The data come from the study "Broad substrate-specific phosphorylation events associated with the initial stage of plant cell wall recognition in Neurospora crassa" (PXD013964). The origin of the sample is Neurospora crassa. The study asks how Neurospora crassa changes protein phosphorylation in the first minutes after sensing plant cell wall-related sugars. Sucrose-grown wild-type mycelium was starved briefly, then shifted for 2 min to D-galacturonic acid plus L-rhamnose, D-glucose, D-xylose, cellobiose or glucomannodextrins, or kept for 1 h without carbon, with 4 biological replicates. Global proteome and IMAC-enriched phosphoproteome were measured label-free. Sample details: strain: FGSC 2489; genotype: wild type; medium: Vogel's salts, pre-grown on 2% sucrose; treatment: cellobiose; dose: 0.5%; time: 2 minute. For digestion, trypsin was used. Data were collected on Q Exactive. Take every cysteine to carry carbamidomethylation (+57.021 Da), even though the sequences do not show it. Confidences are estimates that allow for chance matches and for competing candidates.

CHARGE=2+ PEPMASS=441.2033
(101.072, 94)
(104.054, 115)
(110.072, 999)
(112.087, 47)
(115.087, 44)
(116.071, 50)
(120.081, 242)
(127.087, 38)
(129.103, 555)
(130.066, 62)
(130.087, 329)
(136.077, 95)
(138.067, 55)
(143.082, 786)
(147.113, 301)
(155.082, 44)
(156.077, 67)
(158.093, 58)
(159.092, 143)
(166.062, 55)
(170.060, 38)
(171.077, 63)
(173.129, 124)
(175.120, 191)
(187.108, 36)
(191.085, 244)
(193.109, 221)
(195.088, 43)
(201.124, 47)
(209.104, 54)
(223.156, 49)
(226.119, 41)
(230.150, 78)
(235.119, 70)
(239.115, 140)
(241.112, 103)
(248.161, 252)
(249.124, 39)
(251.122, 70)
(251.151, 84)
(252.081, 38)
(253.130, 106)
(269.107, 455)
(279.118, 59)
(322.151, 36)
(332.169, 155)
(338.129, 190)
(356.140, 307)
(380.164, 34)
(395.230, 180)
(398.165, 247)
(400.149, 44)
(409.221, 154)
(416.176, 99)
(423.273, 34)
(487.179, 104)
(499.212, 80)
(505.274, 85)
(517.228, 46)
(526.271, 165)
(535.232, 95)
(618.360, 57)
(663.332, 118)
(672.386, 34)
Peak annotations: Imm-M at 104.054, Imm-H at 110.072, Imm-F at 120.081, y1-H2O at 129.103, y1-NH3 at 130.087, y1 at 147.113, a2 at 191.085, y2-H2O at 230.150, MH-CO internal at 241.112, y2 at 248.161, FT internal at 249.124, MF-CO internal at 251.122, MH internal at 269.107, MF internal at 279.118, y5^2 at 332.169, b3-H2O at 338.129, b3 at 356.140, MFT internal at 380.164, y3 at 395.230, MHM internal at 400.149, HMF internal at 416.176, b4 at 487.179, HMFT internal at 517.228, y4 at 526.271, y5 at 663.332
Sequence: SMHMFTK [98%]
Calculated mass: 880.3935 Da
Intensity explained: 58%
Bonds covered: 5 of 6
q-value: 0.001
Source protein: Pyruvate dehydrogenase E1 component subunit alpha (ace-2, Q7RYJ2)
Protein's organism: Neurospora crassa
Neutral mass: 880.392 Da
Specificity: one end was not made by the enzyme
Residues the ladder does not order: S1-M2